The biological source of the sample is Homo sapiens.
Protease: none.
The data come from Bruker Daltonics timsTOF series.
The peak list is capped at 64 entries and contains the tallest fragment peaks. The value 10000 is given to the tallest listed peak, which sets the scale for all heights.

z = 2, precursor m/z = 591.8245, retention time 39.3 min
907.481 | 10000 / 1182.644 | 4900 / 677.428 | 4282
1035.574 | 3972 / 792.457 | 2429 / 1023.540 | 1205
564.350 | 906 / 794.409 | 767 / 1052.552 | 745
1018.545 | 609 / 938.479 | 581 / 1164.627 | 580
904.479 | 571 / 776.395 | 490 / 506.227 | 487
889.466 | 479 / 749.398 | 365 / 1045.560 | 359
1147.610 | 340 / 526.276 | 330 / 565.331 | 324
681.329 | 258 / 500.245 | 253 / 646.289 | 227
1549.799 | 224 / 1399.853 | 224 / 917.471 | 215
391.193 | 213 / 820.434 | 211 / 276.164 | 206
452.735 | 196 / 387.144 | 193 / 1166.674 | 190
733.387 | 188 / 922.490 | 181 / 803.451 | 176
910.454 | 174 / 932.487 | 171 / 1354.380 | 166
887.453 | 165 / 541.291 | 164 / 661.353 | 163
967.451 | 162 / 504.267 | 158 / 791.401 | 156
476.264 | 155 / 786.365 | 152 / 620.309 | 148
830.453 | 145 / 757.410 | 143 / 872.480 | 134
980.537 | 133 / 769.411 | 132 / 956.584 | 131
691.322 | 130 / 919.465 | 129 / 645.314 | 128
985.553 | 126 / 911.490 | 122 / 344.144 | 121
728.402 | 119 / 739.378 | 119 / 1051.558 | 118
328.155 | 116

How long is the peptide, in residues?
9 amino acid residues.

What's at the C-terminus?
L/I = leucine or isoleucine.

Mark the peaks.
y4 at 564.350; y5 +I at 677.428; y6 +D at 792.457; y7 +D at 907.481; y8 +K at 1035.574; b2 +FK at 276.164; b3 +D at 391.193; b4 +D at 506.227; b7 +IRY at 938.479; b8 +L at 1051.558; b8²⁺ at 526.276; y7-H2O at 889.466; y8-NH3 at 1018.545; b6-H2O at 757.410; a8 at 1023.540; p at 1182.644; int(DDI) at 344.144; int(DDIR) at 500.245

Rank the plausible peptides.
{"FKDDIRYLL": "99%"}

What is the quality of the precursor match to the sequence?
From the calculated m/z, 591.8295, an error of -8.5 ppm follows.

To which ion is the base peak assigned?
For m/z 907.481, the assignment is y7: the last 7 residues (DDIRYLL), charge 1+.

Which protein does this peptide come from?
SUMO-activating enzyme subunit 2 (UBA2, Q9UBT2), residues 259 to 267.